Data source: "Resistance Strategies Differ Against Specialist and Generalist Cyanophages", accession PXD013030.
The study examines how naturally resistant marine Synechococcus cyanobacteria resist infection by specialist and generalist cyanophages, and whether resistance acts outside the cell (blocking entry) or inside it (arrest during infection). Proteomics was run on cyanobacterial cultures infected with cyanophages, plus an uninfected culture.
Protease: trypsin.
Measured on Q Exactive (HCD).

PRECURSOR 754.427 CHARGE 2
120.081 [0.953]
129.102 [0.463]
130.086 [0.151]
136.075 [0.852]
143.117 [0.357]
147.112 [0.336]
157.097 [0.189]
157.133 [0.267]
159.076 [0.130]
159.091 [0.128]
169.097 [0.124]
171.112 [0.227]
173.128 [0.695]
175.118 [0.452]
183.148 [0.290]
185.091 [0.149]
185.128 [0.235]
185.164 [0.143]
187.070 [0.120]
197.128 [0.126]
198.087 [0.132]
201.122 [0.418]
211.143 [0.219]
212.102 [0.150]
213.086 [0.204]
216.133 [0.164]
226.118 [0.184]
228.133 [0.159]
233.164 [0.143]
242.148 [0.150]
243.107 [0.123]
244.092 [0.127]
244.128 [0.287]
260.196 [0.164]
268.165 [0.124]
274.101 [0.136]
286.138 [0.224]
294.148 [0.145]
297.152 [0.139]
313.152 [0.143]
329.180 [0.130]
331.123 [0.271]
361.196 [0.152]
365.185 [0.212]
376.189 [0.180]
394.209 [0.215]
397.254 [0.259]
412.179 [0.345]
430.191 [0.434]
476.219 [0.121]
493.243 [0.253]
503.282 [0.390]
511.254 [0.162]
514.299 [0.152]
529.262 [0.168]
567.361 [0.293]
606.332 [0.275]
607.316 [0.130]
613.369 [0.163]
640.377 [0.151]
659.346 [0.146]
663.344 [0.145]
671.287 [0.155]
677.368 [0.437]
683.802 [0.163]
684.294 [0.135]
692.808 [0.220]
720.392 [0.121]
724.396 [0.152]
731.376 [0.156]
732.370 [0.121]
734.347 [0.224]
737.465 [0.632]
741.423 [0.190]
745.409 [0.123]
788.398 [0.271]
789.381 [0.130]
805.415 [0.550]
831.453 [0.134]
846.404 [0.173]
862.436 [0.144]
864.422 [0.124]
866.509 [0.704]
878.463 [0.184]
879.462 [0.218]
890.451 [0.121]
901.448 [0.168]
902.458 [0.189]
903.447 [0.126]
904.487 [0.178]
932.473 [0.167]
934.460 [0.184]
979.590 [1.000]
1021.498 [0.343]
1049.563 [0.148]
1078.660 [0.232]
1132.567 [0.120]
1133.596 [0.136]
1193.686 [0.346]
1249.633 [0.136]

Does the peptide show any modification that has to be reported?
Nope.

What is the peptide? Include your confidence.
VGSADVLEGLGLHLK, 99%

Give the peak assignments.
147.112 y1; 260.196 y2; 397.254 y3; 567.361 y5; 737.465 y7; 866.509 y8; 979.590 y9; 1078.660 y10; 1193.686 y11; 157.097 b2; 244.128 b3; 430.191 b5; 529.262 b6; 130.086 y1-17; 226.118 b3-18; 297.152 b4-18; 412.179 b5-18; 511.254 b6-18; 129.102 a2; 216.133 a3; 228.133 int(GLG); 274.101 int(SAD); 286.138 int(ADV); 331.123 int(GSAD)

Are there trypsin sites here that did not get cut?
No.

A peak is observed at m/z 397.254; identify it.
The ion at m/z 397.254 is y3, corresponding to the last 3 residues (HLK), charge 1+.